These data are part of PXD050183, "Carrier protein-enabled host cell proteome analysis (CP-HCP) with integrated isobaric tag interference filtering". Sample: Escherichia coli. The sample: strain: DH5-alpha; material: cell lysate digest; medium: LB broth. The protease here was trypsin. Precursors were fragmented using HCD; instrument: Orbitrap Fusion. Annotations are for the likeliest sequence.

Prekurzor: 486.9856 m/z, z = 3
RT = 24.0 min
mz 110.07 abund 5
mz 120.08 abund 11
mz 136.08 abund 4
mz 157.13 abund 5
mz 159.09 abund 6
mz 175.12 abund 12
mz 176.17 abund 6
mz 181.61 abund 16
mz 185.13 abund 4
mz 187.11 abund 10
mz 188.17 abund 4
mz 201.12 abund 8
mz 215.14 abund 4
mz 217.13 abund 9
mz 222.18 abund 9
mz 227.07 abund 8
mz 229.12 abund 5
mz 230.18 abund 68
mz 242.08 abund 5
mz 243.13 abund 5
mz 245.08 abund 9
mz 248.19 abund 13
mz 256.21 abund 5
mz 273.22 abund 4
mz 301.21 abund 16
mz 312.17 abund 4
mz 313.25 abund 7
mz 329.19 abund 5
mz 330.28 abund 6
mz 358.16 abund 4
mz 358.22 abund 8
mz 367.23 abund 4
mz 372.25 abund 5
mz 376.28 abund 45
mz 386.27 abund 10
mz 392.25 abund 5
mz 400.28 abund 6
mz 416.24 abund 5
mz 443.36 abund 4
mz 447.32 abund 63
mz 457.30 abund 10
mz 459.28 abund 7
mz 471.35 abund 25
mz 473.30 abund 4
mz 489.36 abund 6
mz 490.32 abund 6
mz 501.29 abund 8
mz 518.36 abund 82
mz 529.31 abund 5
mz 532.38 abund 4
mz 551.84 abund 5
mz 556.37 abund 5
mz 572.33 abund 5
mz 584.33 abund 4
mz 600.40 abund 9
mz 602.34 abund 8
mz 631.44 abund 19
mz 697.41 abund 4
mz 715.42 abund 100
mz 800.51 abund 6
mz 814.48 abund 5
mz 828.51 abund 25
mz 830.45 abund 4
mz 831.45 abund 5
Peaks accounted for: b4 at 715.42; y3 at 518.36; y2 at 447.32; y1 at 376.28; b2 at 471.35; b5 at 828.51; y4 at 631.44; b3 at 600.40; b4(2+) at 358.22; a5 at 800.51; a1 at 330.28; LA-CO internal at 157.13; a2 at 443.36; LA internal at 185.13; b4-H2O at 697.41
Peptide matches:
#1 K(+229.16)LEDLLAAK(+229.16) (strong)
Formula: C61[13C]8H121N13[15N]2O18
Species: Escherichia coli
Order taken from the database: K1-L2